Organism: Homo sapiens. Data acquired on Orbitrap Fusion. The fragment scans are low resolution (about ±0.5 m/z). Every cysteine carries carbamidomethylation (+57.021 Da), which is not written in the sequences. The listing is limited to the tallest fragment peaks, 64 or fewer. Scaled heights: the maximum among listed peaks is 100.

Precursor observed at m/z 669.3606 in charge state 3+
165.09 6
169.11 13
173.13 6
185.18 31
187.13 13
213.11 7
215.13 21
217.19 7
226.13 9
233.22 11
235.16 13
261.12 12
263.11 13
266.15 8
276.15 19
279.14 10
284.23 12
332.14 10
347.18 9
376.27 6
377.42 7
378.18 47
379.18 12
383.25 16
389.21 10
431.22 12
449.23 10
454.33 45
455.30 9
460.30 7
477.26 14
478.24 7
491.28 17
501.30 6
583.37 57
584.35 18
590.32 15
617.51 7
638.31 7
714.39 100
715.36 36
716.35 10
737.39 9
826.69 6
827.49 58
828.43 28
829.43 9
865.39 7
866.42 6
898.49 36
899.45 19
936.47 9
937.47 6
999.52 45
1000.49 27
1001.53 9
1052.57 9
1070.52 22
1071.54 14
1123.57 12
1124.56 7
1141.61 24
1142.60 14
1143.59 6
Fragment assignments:
| m/z | ion |
|---|---|
| 185.18 | y1 +R(+10) |
| 284.23 | y2 +V |
| 383.25 | y3 +V |
| 454.33 | y4 +A |
| 583.37 | y5 +E |
| 714.39 | y6 +M |
| 827.49 | y7 +I |
| 898.49 | y8 +A |
| 999.52 | y9 +T |
| 1070.52 | y10 +A |
| 1141.61 | y11 +A |
| 215.13 | b2 +VD |
| 378.18 | b3 +Y |
| 477.26 | b4 +V |
| 737.39 | b6 +LF |
| 865.39 | b7 +Q |
| 936.47 | b8 +A |
| 266.15 | y2-H2O |
| 491.28 | y9-H2O 2+ |
| 1052.57 | y10-H2O |
| 187.13 | a2 |
| 449.23 | a4 |
| 590.32 | b5 or b11 2+ |
| 379.18 | b3 isotope |
| 455.30 | y4 isotope |
| 584.35 | y5 isotope |
| 715.36 | y6 isotope |
| 828.43 | y7 isotope |
| 899.45 | y8 isotope |
| 937.47 | b8 isotope |
| 1000.49 | y9 isotope |
| 1071.54 | y10 isotope |
| 1142.60 | y11 isotope |
Best hit: VDYVLFQAATAIMEAVVR(+10)
Posterior probability: 99%
Other possibilities: none found
Mods: a heavy SILAC label on R18
Precursor mass error: +0.9 ppm
Protein match: Exportin-4 (XPO4, Q9C0E2)
Residues: 63-80
Taxon: Homo sapiens
Observed mass: 2005.060 Da
Stretches of unproven order: V1-D2, L5-F6